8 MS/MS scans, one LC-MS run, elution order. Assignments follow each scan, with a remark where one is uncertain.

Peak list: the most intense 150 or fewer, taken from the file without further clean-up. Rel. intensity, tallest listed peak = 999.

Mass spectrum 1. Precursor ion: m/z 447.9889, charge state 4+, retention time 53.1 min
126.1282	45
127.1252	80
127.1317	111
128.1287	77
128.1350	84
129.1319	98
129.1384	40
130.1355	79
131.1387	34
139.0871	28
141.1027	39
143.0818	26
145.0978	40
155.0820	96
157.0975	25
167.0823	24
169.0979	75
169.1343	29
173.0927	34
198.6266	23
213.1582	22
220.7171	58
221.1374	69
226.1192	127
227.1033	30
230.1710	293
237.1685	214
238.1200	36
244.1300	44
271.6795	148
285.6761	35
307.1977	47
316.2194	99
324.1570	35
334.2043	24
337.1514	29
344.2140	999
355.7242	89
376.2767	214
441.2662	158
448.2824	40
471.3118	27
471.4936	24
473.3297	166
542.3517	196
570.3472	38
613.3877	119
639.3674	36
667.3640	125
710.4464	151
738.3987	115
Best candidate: (tmt)-NPPEAATAPAS(ph)PK(tmt) (prob. 0.99)
Calculated monoisotopic mass: 1787.9225 Da
Matched intensity: 89%
Peaks accounted for: 344.2140 = b1; 230.1710 = whole tag; 237.1685 = y2²⁺; 376.2767 = y1; 542.3517 = y3-H3PO4; 473.3297 = y2; 441.2662 = b2; 710.4464 = y5-H3PO4; 271.6795 = y3-H3PO4²⁺; 226.1192 = int. AAT-H2O; 667.3640 = b4; 613.3877 = y4-H3PO4; 738.3987 = b5; 127.1317 = reporter; 316.2194 = a1; 129.1319 = reporter; 155.0820 = int. AT-H2O; 355.7242 = y5-H3PO4²⁺; 128.1350 = reporter; 127.1252 = reporter; 130.1355 = reporter; 128.1287 = reporter; 169.0979 = int. AP; 307.1977 = y4-H3PO4²⁺; 126.1282 = reporter; 244.1300 = int. AAT; 145.0978 = int. AT-CO; 129.1384 = reporter; 141.1027 = int. AP-CO; 639.3674 = a4; 324.1570 = int. PPE; 131.1387 = reporter; 173.0927 = int. AT; 227.1033 = int. PE; 143.0818 = int. AA

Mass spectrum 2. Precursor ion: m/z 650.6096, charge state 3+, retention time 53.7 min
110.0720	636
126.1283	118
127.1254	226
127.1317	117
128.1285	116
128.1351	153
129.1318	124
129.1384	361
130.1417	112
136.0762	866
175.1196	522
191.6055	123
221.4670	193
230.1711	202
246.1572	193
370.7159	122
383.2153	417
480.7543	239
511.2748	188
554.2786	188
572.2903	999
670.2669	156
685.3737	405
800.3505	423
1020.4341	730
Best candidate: (tmt)-AS(ph)SDLM(ox)GYC(cam)EQHAR (prob. 0.55); else (tmt)-ASS(ph)DLM(ox)GYC(cam)EQHAR (prob. 0.45)
Peaks accounted for (best match): 572.2903 = b4-H3PO4; 136.0762 = immonium Y; 1020.4341 = y8; 110.0720 = immonium H; 175.1196 = y1; 800.3505 = y6; 383.2153 = y3; 685.3737 = b5-H3PO4; 129.1384 = reporter; 127.1254 = reporter; 230.1711 = whole tag; 246.1572 = y2; 511.2748 = y4; 670.2669 = b4; 128.1351 = reporter; 129.1318 = reporter; 126.1283 = reporter; 127.1317 = reporter; 128.1285 = reporter; 130.1417 = reporter

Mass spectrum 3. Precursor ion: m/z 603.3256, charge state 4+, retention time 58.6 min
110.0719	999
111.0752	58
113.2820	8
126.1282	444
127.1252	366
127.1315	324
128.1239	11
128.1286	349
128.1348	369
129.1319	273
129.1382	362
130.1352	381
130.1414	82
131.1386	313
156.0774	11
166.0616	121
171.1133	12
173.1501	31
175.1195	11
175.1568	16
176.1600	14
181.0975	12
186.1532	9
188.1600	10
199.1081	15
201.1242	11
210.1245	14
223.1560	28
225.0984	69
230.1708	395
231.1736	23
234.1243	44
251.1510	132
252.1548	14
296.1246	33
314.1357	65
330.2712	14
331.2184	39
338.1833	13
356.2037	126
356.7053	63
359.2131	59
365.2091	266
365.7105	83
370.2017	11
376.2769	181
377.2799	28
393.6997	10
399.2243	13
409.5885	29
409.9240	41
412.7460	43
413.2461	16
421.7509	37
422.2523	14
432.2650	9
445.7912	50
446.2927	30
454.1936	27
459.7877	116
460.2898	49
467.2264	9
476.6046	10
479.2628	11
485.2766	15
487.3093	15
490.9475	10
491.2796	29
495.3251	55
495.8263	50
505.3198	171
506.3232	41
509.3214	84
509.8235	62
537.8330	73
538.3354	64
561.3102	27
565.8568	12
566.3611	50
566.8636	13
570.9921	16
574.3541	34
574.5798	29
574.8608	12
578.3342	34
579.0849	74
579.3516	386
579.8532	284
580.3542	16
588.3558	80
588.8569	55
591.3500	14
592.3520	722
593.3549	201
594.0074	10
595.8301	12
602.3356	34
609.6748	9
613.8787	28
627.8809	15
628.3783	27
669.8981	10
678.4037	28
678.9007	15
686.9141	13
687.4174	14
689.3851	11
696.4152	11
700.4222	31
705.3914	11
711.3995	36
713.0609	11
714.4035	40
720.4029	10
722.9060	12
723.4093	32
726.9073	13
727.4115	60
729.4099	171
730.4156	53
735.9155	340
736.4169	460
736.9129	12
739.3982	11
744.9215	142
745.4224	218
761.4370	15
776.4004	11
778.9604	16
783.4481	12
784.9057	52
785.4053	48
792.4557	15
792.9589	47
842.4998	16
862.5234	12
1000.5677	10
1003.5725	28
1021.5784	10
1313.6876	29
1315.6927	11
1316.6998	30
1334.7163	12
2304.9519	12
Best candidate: (tmt)-ETTK(tmt)VGT(ph)PTDIHSEK(tmt) (prob. 0.95)
Calculated monoisotopic mass: 2409.2761 Da
Matched intensity: 82%
Peaks accounted for: 110.0719 = immonium H; 592.3520 = y3; 736.4169 = b10-H3PO4²⁺ 13C; 126.1282 = reporter; 230.1708 = whole tag; 579.3516 = b7-H3PO4²⁺; 130.1352 = reporter; 128.1348 = reporter; 127.1252 = reporter; 129.1382 = reporter; 128.1286 = reporter; 735.9155 = b10-H3PO4²⁺; 127.1315 = reporter; 131.1386 = reporter; 579.8532 = b7-H3PO4²⁺ 13C; 129.1319 = reporter; 365.2091 = y4²⁺; 593.3549 = y3 13C; 376.2769 = y1; 729.4099 = y4; 505.3198 = y2; 251.1510 = int. IH; 356.2037 = y4-H2O²⁺; 459.7877 = b4²⁺; 509.3214 = b5²⁺; 365.7105 = y4²⁺ 13C; 130.1414 = reporter; 537.8330 = b6²⁺; 225.0984 = int. HS; 314.1357 = int. PTD; 538.3354 = b6²⁺ 13C; 356.7053 = y4-H2O²⁺ 13C; 509.8235 = b5²⁺ 13C; 359.2131 = b1; 111.0752 = immonium H 13C; 730.4156 = y4 13C; 784.9057 = b10²⁺; 460.2898 = b4²⁺ 13C; 785.4053 = b10²⁺ 13C; 412.7460 = y5-H2O²⁺; 506.3232 = y2 13C; 331.2184 = a1; 421.7509 = y5²⁺; 711.3995 = y4-H2O; 296.1246 = int. PTD-H2O; 678.4037 = b9-H3PO4²⁺; 223.1560 = int. IH-CO; 377.2799 = y1 13C; 561.3102 = b3; 231.1736 = whole tag 13C; 580.3542 = b7-H3PO4²⁺ 13C2; 413.2461 = y5-H2O²⁺ 13C; 842.4998 = y5; 792.4557 = b11-H3PO4²⁺; 678.9007 = b9-H3PO4²⁺ 13C; 199.1081 = int. PT; 487.3093 = y2-H2O; 627.8809 = b8-H3PO4²⁺; 422.2523 = y5²⁺ 13C; 252.1548 = int. IH 13C; 338.1833 = int. IHS; 171.1133 = int. PT-CO; 181.0975 = int. PT-H2O; 736.9129 = b10-H3PO4²⁺ 13C2; 1334.7163 = b8-H2O; 128.1239 = reporter; 479.2628 = y6²⁺; 467.2264 = int. TDIH; 432.2650 = a2

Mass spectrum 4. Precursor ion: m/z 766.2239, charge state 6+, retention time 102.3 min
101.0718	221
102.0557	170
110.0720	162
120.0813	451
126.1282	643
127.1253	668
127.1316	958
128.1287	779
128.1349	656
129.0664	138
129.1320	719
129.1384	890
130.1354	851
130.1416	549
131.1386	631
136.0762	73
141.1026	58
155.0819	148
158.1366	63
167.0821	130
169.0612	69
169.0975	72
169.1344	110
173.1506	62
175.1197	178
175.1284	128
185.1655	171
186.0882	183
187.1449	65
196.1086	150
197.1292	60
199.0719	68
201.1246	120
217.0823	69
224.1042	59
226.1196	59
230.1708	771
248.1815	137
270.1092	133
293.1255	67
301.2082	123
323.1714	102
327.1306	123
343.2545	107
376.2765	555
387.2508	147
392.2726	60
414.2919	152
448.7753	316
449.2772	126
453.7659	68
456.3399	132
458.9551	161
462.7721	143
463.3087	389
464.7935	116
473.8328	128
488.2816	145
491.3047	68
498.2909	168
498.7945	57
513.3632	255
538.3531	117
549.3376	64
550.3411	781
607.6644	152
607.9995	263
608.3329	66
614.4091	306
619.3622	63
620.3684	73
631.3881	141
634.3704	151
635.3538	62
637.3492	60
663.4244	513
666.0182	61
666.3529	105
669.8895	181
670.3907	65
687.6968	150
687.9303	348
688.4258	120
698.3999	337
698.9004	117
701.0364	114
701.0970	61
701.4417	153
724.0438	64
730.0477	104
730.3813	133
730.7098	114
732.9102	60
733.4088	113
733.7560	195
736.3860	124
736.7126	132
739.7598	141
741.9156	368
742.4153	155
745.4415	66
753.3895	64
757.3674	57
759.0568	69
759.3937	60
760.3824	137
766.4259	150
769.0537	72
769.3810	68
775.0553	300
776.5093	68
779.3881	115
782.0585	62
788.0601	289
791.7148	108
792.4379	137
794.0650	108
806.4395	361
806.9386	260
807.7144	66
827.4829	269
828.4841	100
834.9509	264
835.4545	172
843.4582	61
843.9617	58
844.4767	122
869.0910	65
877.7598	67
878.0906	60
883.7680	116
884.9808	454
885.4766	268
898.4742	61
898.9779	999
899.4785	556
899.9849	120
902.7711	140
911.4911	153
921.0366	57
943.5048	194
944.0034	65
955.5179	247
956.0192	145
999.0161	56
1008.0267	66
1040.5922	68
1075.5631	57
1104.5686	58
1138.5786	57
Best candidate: (tmt)-LIAASSRPNQAGSEGQLVLS(ph)SSQSEES(ph)DLGEEGK(tmt)K(tmt)R (prob. 0.15); else (tmt)-LIAASSRPNQAGSEGQLVLSS(ph)SQSEES(ph)DLGEEGK(tmt)K(tmt)R (prob. 0.15); else (tmt)-LIAASSRPNQAGSEGQLVLSSS(ph)QSEES(ph)DLGEEGK(tmt)K(tmt)R (prob. 0.15); else (tmt)-LIAASSRPNQAGSEGQLVLSSSQS(ph)EES(ph)DLGEEGK(tmt)K(tmt)R (prob. 0.15)
Peaks accounted for (best match): 898.9779 = b16²⁺; 127.1316 = reporter; 129.1384 = reporter; 130.1354 = reporter; 128.1287 = reporter; 230.1708 = whole tag; 129.1320 = reporter; 127.1253 = reporter; 128.1349 = reporter; 126.1282 = reporter; 131.1386 = reporter; 899.4785 = b16²⁺ 13C; 130.1416 = reporter; 741.9156 = b13²⁺; 806.4395 = b14²⁺; 687.9303 = y8²⁺; 698.3999 = b12²⁺; 834.9509 = b15²⁺; 806.9386 = b14²⁺ 13C; 955.5179 = b17²⁺; 101.0718 = immonium Q; 669.8895 = b11²⁺; 175.1197 = y1; 835.4545 = b15²⁺ 13C; 102.0557 = immonium E; 458.9551 = y8³⁺; 742.4153 = b13²⁺ 13C; 634.3704 = b10²⁺; 956.0192 = b17²⁺ 13C; 631.3881 = y7²⁺; 456.3399 = b2; 473.8328 = y4²⁺; 844.4767 = y11-H3PO4²⁺; 688.4258 = y8²⁺ 13C; 899.9849 = b16²⁺ 13C2; 538.3531 = y5²⁺; 698.9004 = b12²⁺ 13C; 464.7935 = b7²⁺; 733.4088 = b13-NH3²⁺; 343.2545 = b1; 745.4415 = y9²⁺; 670.3907 = b11²⁺ 13C; 732.9102 = b13-H2O²⁺

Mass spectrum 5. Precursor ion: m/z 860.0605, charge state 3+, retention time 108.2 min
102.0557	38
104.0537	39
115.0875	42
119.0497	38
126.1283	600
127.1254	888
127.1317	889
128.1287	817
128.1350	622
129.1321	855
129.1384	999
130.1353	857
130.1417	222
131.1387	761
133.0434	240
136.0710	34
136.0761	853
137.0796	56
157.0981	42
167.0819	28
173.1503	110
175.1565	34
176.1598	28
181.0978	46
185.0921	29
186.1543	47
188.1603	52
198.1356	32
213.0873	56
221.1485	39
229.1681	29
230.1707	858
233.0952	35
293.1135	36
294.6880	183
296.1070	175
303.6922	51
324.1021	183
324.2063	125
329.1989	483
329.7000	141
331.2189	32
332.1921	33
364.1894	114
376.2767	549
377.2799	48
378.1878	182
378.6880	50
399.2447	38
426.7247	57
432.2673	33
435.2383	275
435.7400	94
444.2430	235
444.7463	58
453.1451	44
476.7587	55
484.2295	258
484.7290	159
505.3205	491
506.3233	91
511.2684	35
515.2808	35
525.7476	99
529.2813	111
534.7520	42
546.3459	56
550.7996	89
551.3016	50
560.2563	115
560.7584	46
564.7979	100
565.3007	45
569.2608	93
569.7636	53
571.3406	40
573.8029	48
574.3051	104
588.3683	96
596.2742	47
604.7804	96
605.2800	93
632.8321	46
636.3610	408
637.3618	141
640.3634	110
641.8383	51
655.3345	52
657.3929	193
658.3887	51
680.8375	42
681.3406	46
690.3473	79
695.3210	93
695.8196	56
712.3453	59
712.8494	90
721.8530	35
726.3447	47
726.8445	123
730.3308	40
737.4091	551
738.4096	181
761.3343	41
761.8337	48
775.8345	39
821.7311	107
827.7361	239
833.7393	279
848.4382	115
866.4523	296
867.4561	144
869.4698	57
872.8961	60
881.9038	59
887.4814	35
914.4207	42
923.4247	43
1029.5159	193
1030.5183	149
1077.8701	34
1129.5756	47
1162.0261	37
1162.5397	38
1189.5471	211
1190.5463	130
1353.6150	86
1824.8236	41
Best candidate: (tmt)-TTRS(ph)PDTSAYC(cam)YETMEK(tmt) (prob. 0.99)
Calculated monoisotopic mass: 2577.1534 Da
Matched intensity: 81%
Peaks accounted for: 129.1384 = reporter; 127.1317 = reporter; 127.1254 = reporter; 230.1707 = whole tag; 130.1353 = reporter; 129.1321 = reporter; 136.0761 = immonium Y; 128.1287 = reporter; 131.1387 = reporter; 128.1350 = reporter; 126.1283 = reporter; 737.4091 = y4; 376.2767 = y1; 505.3205 = y2; 329.1989 = b4-H3PO4²⁺; 636.3610 = y3; 866.4523 = y5; 435.2383 = b6-H3PO4²⁺; 484.2295 = b6²⁺; 133.0434 = immonium C(cam); 130.1417 = reporter; 1189.5471 = y7; 1029.5159 = y6; 657.3929 = b4-H3PO4; 324.1021 = int. YC(cam); 294.6880 = b3²⁺; 378.1878 = b4²⁺; 738.4096 = y4 13C; 296.1070 = int. YC(cam)-CO; 484.7290 = b6²⁺ 13C; 1030.5183 = y6 13C; 867.4561 = y5 13C; 637.3618 = y3 13C; 329.7000 = b4-H3PO4²⁺ 13C; 1190.5463 = y7 13C; 848.4382 = y5-H2O; 529.2813 = b8-H3PO4²⁺; 564.7979 = b9-H3PO4²⁺; 525.7476 = b7-H2O²⁺; 604.7804 = b9-H2O²⁺; 588.3683 = b3; 435.7400 = b6-H3PO4²⁺ 13C; 569.2608 = b8-H2O²⁺; 695.3210 = b10²⁺; 605.2800 = b9-H2O²⁺ 13C; 506.3233 = y2 13C; 869.4698 = b6-H3PO4; 213.0873 = int. PD; 695.8196 = b10²⁺ 13C; 137.0796 = immonium Y 13C; 569.7636 = b8-H2O²⁺ 13C; 378.6880 = b4²⁺ 13C; 377.2799 = y1 13C; 726.3447 = b11-H3PO4²⁺; 565.3007 = b9-H3PO4²⁺ 13C; 453.1451 = int. C(cam)YE; 534.7520 = b7²⁺; 571.3406 = b3-NH3; 104.0537 = immonium M; 102.0557 = immonium E; 293.1135 = int. YE; 233.0952 = int. TM; 432.2673 = b2; 331.2189 = b1; 185.0921 = int. PD-CO

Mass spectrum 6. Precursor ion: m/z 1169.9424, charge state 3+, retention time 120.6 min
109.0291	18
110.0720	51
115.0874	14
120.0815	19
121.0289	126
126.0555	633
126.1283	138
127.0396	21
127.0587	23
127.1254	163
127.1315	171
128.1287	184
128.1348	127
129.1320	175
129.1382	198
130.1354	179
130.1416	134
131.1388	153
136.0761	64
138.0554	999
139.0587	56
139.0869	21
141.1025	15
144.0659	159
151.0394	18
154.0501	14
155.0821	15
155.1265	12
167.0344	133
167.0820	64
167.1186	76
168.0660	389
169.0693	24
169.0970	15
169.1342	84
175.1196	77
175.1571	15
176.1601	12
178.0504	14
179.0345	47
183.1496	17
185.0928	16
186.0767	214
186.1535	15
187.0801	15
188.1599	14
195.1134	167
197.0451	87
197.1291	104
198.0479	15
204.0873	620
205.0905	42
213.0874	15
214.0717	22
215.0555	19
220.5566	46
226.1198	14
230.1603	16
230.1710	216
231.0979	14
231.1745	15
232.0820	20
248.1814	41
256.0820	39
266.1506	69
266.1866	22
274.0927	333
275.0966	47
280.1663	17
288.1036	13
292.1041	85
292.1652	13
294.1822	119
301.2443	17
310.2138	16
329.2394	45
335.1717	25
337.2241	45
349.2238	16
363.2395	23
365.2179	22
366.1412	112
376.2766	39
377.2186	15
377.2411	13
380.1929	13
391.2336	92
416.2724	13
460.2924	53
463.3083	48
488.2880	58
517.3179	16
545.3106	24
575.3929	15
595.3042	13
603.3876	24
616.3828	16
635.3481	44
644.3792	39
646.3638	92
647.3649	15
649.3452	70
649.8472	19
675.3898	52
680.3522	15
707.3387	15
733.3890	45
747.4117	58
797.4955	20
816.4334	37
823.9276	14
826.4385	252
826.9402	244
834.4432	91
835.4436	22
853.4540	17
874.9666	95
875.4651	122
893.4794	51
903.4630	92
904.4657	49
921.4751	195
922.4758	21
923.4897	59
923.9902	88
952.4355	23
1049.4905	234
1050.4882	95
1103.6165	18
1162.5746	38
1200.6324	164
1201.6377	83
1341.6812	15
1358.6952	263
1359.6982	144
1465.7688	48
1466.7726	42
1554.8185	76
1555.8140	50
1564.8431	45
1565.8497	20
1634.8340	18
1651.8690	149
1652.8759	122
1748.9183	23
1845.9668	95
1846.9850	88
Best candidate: (tmt)-VSTETSSPLS(ph)PPAVPPPPVPVLPGTSSSQTER (prob. 0.95)
Calculated monoisotopic mass: 3506.7749 Da
Matched intensity: 49%
Peaks accounted for: 1358.6952 = y13; 826.4385 = y16²⁺; 826.9402 = y16²⁺ 13C; 1049.4905 = y10; 230.1710 = whole tag; 129.1382 = reporter; 921.4751 = b7; 128.1287 = reporter; 130.1354 = reporter; 129.1320 = reporter; 127.1315 = reporter; 1200.6324 = b10-H3PO4; 127.1254 = reporter; 131.1388 = reporter; 1651.8690 = y16; 1359.6982 = y13 13C; 126.1283 = reporter; 130.1416 = reporter; 128.1348 = reporter; 1652.8759 = y16 13C; 875.4651 = y17²⁺ 13C; 294.1822 = int. VPP; 1050.4882 = y10 13C; 874.9666 = y17²⁺; 1845.9668 = y18; 903.4630 = b7-H2O; 646.3638 = b4; 391.2336 = int. VPPP; 834.4432 = b6; 1846.9850 = y18 13C; 923.9902 = y18²⁺ 13C; 1201.6377 = b10-H3PO4 13C; 175.1196 = y1; 1554.8185 = y15; 266.1506 = int. PPA; 923.4897 = y18²⁺; 488.2880 = int. PPPPV; 747.4117 = b5; 893.4794 = a7; 1555.8140 = y15 13C; 904.4657 = b7-H2O 13C; 1465.7688 = b13-H3PO4; 1564.8431 = b14-H3PO4; 329.2394 = b1; 1466.7726 = b13-H3PO4 13C; 1162.5746 = y11; 816.4334 = b6-H2O; 603.3876 = int. PPVPVL; 952.4355 = y9; 1748.9183 = y17; 835.4436 = b6 13C; 365.2179 = int. PPAV; 922.4758 = b7 13C; 1565.8497 = b14-H3PO4 13C; 1634.8340 = y16-NH3; 301.2443 = a1; 310.2138 = int. PVL; 517.3179 = b3; 647.3649 = b4 13C; 231.1745 = whole tag 13C; 707.3387 = y6; 292.1652 = int. PPP; 416.2724 = b2

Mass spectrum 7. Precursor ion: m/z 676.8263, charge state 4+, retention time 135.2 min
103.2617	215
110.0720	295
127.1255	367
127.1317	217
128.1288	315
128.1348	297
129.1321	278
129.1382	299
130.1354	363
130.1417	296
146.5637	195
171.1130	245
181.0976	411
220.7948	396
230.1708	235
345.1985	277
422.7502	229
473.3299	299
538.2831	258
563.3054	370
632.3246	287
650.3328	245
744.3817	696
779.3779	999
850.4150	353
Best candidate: (tmt)-DFASEAPTAPLSDAC(cam)PLS(ph)PHRR (prob. 0.90)
Calculated monoisotopic mass: 2703.2679 Da
Matched intensity: 79%
Peaks accounted for: 779.3779 = b5; 744.3817 = y13-H3PO4²⁺; 563.3054 = b3; 127.1255 = reporter; 130.1354 = reporter; 850.4150 = b6; 128.1288 = reporter; 129.1382 = reporter; 128.1348 = reporter; 130.1417 = reporter; 110.0720 = immonium H; 632.3246 = b4-H2O; 129.1321 = reporter; 345.1985 = b1; 538.2831 = y9-H3PO4²⁺; 650.3328 = b4; 230.1708 = whole tag; 422.7502 = y7-H3PO4²⁺; 127.1317 = reporter

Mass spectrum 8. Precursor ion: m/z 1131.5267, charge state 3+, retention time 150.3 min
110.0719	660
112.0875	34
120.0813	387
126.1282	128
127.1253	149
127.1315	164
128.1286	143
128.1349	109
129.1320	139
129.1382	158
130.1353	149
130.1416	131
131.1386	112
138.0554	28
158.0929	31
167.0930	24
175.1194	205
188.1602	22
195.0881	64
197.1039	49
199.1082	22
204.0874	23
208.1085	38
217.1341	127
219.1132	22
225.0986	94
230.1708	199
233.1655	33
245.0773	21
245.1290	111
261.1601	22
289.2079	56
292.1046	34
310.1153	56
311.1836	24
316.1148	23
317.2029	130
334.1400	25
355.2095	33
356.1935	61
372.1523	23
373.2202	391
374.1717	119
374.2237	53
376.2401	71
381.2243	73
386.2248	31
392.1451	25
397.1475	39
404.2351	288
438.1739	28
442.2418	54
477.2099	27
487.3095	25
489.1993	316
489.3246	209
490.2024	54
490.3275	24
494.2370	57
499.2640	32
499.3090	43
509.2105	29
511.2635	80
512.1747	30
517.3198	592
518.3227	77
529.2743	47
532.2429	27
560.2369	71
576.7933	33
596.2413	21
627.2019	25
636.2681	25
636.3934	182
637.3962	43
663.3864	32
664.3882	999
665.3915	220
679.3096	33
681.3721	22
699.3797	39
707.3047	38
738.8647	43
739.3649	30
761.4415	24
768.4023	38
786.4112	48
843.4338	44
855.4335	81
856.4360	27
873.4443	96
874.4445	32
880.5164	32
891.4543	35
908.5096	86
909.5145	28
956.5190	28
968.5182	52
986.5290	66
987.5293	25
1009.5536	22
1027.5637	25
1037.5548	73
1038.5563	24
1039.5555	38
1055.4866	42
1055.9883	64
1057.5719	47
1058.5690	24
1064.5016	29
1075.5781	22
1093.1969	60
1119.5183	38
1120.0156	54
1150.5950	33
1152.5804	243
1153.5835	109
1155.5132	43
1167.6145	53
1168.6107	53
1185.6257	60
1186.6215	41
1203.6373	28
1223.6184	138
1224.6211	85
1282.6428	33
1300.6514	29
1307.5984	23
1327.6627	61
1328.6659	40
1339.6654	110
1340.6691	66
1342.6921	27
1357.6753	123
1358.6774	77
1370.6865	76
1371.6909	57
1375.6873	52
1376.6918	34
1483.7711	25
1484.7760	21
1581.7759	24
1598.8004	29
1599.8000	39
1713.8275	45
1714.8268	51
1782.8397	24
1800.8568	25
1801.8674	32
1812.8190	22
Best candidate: (tmt)-SSLFPFEDAFLDDSHGDQALSSGLSS(ph)PTR (prob. 0.98)
Calculated monoisotopic mass: 3391.5449 Da
Matched intensity: 84%
Peaks accounted for: 664.3882 = b4; 110.0719 = immonium H; 517.3198 = b3; 373.2202 = y3; 120.0813 = immonium F; 489.1993 = int. PFED; 404.2351 = b2; 1152.5804 = b8; 665.3915 = b4 13C; 489.3246 = a3; 175.1194 = y1; 230.1708 = whole tag; 636.3934 = a4; 127.1315 = reporter; 129.1382 = reporter; 130.1353 = reporter; 127.1253 = reporter; 128.1286 = reporter; 129.1320 = reporter; 1223.6184 = b9; 130.1416 = reporter; 317.2029 = b1; 126.1282 = reporter; 217.1341 = int. FP-CO; 1357.6753 = y14-H3PO4; 374.1717 = int. PFE; 131.1386 = reporter; 245.1290 = int. FP; 1153.5835 = b8 13C; 128.1349 = reporter; 873.4443 = y9-H3PO4; 225.0986 = int. SH; 908.5096 = b6; 1224.6211 = b9 13C; 518.3227 = b3 13C; 1358.6774 = y14-H3PO4 13C; 1370.6865 = b10; 1037.5548 = b7; 376.2401 = a2; 560.2369 = int. PFEDA; 986.5290 = y10-H3PO4; 195.0881 = int. HG; 1055.9883 = b17²⁺ 13C; 356.1935 = y3-NH3; 1185.6257 = y12-H3PO4; 1371.6909 = b10 13C; 289.2079 = a1; 310.1153 = int. HGD; 1120.0156 = b18²⁺ 13C; 490.2024 = int. PFED 13C; 442.2418 = y4-H3PO4; 374.2237 = y3 13C; 1714.8268 = b13 13C; 197.1039 = int. SH-CO; 786.4112 = y8-H3PO4; 529.2743 = y5-H3PO4; 1057.5719 = y11-H3PO4; 1713.8275 = b13; 499.3090 = b3-H2O; 637.3962 = a4 13C; 1055.4866 = b17²⁺; 1186.6215 = y12-H3PO4 13C; 699.3797 = y7-H3PO4; 1599.8000 = b12 13C; 397.1475 = int. DSHG; 1119.5183 = b18²⁺; 707.3047 = int. PFEDAF; 112.0875 = immonium R-NH3; 355.2095 = y3-H2O; 233.1655 = int. LF-CO; 1801.8674 = b14 13C; 880.5164 = a6; 874.4445 = y9-H3PO4 13C; 386.2248 = b2-H2O; 158.0929 = y1-NH3; 1598.8004 = b12; 1300.6514 = y13-H3PO4; 438.1739 = int. HGDQ; 909.5145 = b6 13C; 477.2099 = y9-H2O²⁺; 1342.6921 = a10; 392.1451 = int. FED; 1800.8568 = b14; 1483.7711 = b11; 334.1400 = int. DAF; 987.5293 = y10-H3PO4 13C; 490.3275 = a3 13C; 1058.5690 = y11-H3PO4 13C; 1038.5563 = b7 13C; 1782.8397 = b14-H2O; 1581.7759 = y16-H3PO4; 167.0930 = int. HG-CO; 761.4415 = b5; 372.1523 = int. GDQA; 316.1148 = int. EDA; 1009.5536 = a7; 199.1082 = int. PT; 261.1601 = int. LF; 219.1132 = int. AF; 245.0773 = int. ED; 1484.7760 = b11 13C

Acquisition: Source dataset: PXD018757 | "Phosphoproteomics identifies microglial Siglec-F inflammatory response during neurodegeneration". organism=Mus musculus. Conditions of this sample: method: TMT labelled, phosphopeptide enrichment, LC-MS/MS. Protease: trypsin. How were the ions fragmented? By HCD.